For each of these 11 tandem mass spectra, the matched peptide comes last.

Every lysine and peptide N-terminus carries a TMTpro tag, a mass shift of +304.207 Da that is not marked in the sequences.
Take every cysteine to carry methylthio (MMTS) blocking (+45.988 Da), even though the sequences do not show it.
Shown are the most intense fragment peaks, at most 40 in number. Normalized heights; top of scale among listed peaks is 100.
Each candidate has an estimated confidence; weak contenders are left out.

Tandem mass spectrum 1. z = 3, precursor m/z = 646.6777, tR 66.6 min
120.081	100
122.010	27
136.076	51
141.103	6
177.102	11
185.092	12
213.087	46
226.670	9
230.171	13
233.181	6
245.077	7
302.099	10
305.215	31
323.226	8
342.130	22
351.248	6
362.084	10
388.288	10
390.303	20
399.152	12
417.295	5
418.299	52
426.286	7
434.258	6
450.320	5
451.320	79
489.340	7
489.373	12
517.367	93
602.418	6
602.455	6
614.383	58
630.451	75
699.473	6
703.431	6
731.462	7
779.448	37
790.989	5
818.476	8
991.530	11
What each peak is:
- 120.081: Imm-F
- 517.367: b2
- 451.320: y1
- 630.451: b3
- 614.383: y2
- 418.299: b1
- 136.076: Imm-Y
- 213.087: internal PD
- 779.448: b4
- 305.215: whole tag
- 342.130: internal PDE
- 390.303: a1
- 399.152: internal PDEG
- 489.373: a2
- 185.092: internal PD-CO
- 991.530: b6
- 302.099: internal DEG
- 362.084: internal CPD
- 818.476: y4
- 245.077: internal DE
- 602.455: a3
Possible peptides: {"LVICPDEGFYK": 0.99}
Modified residues: only the fixed ones; Formula: C77[13C]14H142N14[15N]4O23S2; Calculated mass: 1937.0288 Da; Matched intensity: 83%; Cleavages seen: 8 of 10; Observed mass: 1937.011 Da; Residues the ladder does not order: P5-D6, G8-F9

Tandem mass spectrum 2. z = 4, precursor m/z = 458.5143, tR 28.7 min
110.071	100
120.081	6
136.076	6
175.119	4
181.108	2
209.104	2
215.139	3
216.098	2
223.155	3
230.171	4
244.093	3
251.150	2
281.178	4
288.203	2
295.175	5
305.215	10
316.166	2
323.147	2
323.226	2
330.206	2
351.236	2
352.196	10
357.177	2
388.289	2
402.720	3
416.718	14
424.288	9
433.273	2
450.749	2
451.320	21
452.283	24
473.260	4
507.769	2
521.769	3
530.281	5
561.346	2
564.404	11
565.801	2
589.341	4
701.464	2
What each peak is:
- 110.071: Imm-H
- 452.283: b1
- 451.320: y1
- 416.718: b4^2
- 564.404: y2
- 305.215: whole tag
- 352.196: b3^2
- 424.288: a1
- 120.081: Imm-F
- 530.281: b6^2
- 295.175: b2^2
- 473.260: b5^2
- 589.341: b2
- 244.093: internal NE
- 223.155: internal HI-CO
- 521.769: b6-NH3^2
- 565.801: b7^2
- 209.104: internal AH
- 701.464: y3
- 351.236: y3^2
- 216.098: internal NE-CO
- 561.346: a2
- 357.177: internal NEL
- 323.147: internal NAH
- 251.150: internal HI
- 181.108: internal AH-CO
Possible peptides: {"FHNELNAHIK": 0.99}
Modified residues: only the fixed ones; Formula: C71[13C]14H133N19[15N]4O21; Calculated mass: 1830.0397 Da; Matched intensity: 86%; Cleavages seen: 9 of 9; Observed mass: 1830.028 Da; Residues the ladder does not order: none

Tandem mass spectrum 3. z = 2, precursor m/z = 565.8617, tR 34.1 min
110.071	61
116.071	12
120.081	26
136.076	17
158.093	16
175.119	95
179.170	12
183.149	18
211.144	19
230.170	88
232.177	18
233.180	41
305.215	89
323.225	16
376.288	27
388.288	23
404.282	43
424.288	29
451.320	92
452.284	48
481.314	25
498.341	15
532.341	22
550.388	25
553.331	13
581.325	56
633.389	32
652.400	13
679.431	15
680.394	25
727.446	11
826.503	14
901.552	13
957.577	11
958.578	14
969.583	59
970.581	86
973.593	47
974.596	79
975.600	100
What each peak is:
- 175.119: y1
- 305.215: whole tag
- 404.282: b1
- 633.389: b3
- 376.288: a1
- 481.314: y4-NH3
- 532.341: b2
- 158.093: y1-NH3
- 498.341: y4
- 826.503: b5-NH3
- 727.446: y6
Possible peptides: {"VQTPLLR": 0.85, "none of these": 0.15}
Modified residues: only the fixed ones; Formula: C45[13C]7H92N12[15N]2O13; Calculated mass: 1129.7144 Da; Matched intensity: 27%; Cleavages seen: 4 of 6; Observed mass: 1129.709 Da; Residues the ladder does not order: P4-L6

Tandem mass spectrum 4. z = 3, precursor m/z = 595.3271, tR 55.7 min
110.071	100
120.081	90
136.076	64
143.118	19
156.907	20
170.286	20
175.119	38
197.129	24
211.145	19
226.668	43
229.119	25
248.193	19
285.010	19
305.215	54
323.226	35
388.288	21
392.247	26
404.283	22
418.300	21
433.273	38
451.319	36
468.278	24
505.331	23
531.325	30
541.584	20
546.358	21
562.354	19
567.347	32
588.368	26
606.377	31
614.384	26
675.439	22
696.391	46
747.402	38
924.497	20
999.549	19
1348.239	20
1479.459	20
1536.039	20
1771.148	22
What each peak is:
- 136.076: Imm-Y
- 305.215: whole tag
- 696.391: b3
- 175.119: y1
- 747.402: y7
- 567.347: b2
- 531.325: y5
- 404.283: b1
- 924.497: b5
Possible peptides: {"VYEIDITDASVVR": 0.99}
Modified residues: only the fixed ones; Formula: C73[13C]7H131N17[15N]2O26; Calculated mass: 1782.9688 Da; Matched intensity: 28%; Cleavages seen: 7 of 12; Observed mass: 1782.959 Da; Residues the ladder does not order: I4-D5, T7-D8, A9-V12

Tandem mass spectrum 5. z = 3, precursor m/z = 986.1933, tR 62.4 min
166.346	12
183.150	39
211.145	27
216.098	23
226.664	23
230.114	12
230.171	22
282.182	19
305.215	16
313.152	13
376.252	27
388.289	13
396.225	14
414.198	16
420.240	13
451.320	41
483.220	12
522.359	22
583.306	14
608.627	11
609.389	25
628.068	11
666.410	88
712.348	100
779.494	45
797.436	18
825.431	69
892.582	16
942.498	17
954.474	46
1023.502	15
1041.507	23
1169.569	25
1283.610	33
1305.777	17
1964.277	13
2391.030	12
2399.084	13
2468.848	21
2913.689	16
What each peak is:
- 712.348: b3
- 666.410: y4
- 825.431: b4
- 954.474: b5
- 779.494: y5
- 451.320: y1
- 183.150: internal PL-CO
- 1283.610: b8
- 211.145: internal PL
- 1169.569: b7
- 609.389: y3
- 216.098: internal SQ
- 1041.507: b6
- 522.359: y2
- 282.182: internal PLA
- 797.436: a4
- 1305.777: y10
- 414.198: internal PTNT
- 305.215: whole tag
- 892.582: y6
- 1023.502: b6-H2O
- 396.225: internal NPLA
- 583.306: b2
- 313.152: internal PTN
- 420.240: b1
Possible peptides: {"DYEIESQNPLASPTNTLLGSAK": 0.99}
Modified residues: only the fixed ones; Formula: C117[13C]14H212N28[15N]4O44; Calculated mass: 2955.5686 Da; Matched intensity: 77%; Cleavages seen: 15 of 21; Observed mass: 2955.558 Da; Residues the ladder does not order: P9-S12, P13-T16

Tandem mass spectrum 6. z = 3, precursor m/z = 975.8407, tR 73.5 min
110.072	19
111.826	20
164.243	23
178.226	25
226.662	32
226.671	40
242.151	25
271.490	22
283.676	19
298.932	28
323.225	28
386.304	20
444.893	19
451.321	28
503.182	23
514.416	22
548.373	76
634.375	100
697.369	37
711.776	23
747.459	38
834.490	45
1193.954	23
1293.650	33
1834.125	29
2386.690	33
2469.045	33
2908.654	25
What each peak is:
- 634.375: b3
- 548.373: y2
- 834.490: b5
- 747.459: b4
- 697.369: y3
- 1293.650: y9
- 451.321: y1
- 242.151: internal QL
Possible peptides: {"TLDLSNNQLSEIPAELADCPK": 0.90}
Modified residues: only the fixed ones; Formula: C113[13C]14H211N27[15N]4O42S2; Calculated mass: 2924.5120 Da; Matched intensity: 43%; Cleavages seen: 7 of 20; Observed mass: 2924.500 Da; Residues the ladder does not order: T1-D3, N6-I12, P13-D18

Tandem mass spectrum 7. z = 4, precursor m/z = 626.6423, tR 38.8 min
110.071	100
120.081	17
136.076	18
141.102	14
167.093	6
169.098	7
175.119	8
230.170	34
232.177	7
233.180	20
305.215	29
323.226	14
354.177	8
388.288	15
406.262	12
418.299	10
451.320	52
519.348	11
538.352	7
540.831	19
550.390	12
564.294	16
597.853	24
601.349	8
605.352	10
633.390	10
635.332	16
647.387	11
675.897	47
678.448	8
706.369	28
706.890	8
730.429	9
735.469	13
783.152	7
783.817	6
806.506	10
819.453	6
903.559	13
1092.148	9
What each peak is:
- 451.320: y1
- 305.215: whole tag
- 540.831: b4^2
- 605.352: b5^2
- 418.299: b1
Possible peptides: {"LKDDEVAQLKK": 0.90}
Modified residues: only the fixed ones; Formula: C88[13C]28H199N19[15N]8O31; Calculated mass: 2502.5528 Da; Matched intensity: 18%; Cleavages seen: 4 of 10; Observed mass: 2502.540 Da; Residues the ladder does not order: K2-D4, V6-K10

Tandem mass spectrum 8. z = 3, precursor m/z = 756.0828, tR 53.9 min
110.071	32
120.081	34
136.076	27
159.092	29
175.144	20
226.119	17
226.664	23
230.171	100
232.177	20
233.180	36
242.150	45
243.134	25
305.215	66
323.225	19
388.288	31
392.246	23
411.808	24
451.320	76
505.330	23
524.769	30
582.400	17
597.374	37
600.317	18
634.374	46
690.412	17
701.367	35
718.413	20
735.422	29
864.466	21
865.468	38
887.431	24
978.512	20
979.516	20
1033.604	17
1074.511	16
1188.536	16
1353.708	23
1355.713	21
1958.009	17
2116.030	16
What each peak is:
- 451.320: y1
- 305.215: whole tag
- 597.374: b5^2
- 701.367: y3
- 159.092: Imm-W
- 887.431: y5
- 600.317: y2
- 690.412: b6^2
- 1188.536: y7
Possible peptides: {"KILDDWGETCK": 0.99}
Modified residues: only the fixed ones; Formula: C82[13C]21H167N17[15N]6O28S2; Calculated mass: 2265.2319 Da; Matched intensity: 27%; Cleavages seen: 6 of 10; Observed mass: 2265.227 Da; Residues the ladder does not order: K1-D4, G7-E8

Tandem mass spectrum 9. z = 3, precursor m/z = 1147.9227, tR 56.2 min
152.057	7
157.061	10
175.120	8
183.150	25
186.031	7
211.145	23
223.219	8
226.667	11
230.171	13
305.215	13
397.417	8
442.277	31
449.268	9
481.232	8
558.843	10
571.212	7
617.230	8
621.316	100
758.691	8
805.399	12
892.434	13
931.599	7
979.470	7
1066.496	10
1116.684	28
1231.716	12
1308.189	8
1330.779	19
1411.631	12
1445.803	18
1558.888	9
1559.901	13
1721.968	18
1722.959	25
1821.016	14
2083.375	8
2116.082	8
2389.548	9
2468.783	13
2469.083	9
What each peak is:
- 621.316: b4
- 442.277: y4
- 1116.684: y8
- 1722.959: y13+i
- 183.150: internal PL-CO
- 211.145: internal PL
- 1330.779: y10
- 1721.968: y13
- 1445.803: y11
- 1821.016: y14
- 892.434: b7
- 1559.901: y12+i
- 305.215: whole tag
- 1231.716: y9
- 805.399: b6
- 1411.631: b13
- 1066.496: b9
- 558.843: y8^2
- 449.268: b2
- 1558.888: y12
- 175.120: y1
- 931.599: y6
- 979.470: b8
Possible peptides: {"GSGDPSSSSSSGNPLVYLDVDANGKPLGR": 0.99}
Modified residues: only the fixed ones; Formula: C134[13C]14H239N37[15N]4O52; Calculated mass: 3440.7669 Da; Matched intensity: 74%; Cleavages seen: 17 of 28; Observed mass: 3440.746 Da; Residues the ladder does not order: G1-S2, G3-D4, P5-S6, S10-N13, P14-L15, A22-N23, G24-K25, P26-G28

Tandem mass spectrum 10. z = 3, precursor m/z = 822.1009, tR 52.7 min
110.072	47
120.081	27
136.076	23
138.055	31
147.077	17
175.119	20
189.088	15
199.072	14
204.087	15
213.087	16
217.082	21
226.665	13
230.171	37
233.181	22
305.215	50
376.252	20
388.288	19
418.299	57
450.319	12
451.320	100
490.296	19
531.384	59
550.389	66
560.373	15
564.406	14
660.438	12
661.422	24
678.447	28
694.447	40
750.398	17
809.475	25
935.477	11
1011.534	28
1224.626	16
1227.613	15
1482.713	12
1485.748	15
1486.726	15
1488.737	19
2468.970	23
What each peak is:
- 451.320: y1
- 550.389: y2
- 531.384: b2
- 418.299: b1
- 305.215: whole tag
- 694.447: b3
- 1011.534: b6
- 678.447: y3
- 809.475: b4
- 661.422: y3-NH3
- 136.076: Imm-Y
- 217.082: internal SE
- 1227.613: b8
- 189.088: internal SE-CO
- 199.072: internal SE-H2O
- 660.438: y3-H2O
Possible peptides: {"IIYDSDSESEETLQVK": 0.99}
Modified residues: only the fixed ones; Formula: C95[13C]14H176N20[15N]4O39; Calculated mass: 2463.2878 Da; Matched intensity: 55%; Cleavages seen: 9 of 15; Observed mass: 2463.281 Da; Residues the ladder does not order: S5-D6, S7-E8, S9-L13

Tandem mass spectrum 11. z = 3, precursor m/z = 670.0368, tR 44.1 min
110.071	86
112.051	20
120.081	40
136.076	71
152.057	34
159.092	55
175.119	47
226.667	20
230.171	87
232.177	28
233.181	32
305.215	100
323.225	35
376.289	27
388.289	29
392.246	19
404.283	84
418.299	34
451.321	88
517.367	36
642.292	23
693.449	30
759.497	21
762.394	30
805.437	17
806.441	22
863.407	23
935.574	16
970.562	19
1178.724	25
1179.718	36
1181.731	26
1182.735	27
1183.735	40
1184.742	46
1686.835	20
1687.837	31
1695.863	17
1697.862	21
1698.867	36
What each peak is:
- 305.215: whole tag
- 451.321: y1
- 404.283: b1
- 136.076: Imm-Y
- 120.081: Imm-F
- 762.394: b4
- 376.289: a1
- 970.562: y5
Possible peptides: {"VDDQIYSEFRK": 0.90}
Modified residues: only the fixed ones; Formula: C78[13C]14H144N18[15N]4O27; Calculated mass: 2007.0922 Da; Matched intensity: 31%; Cleavages seen: 4 of 10; Observed mass: 2007.089 Da; Residues the ladder does not order: D2-Q4, I5-Y6, S7-R10

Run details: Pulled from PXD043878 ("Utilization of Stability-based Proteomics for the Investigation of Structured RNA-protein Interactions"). Sample origin: Homo sapiens. Conditions of this sample: strain: LNCaP; material: nuclear lysate. The protease here was trypsin. Fragmentation: HCD; instrument: Orbitrap Exploris 480.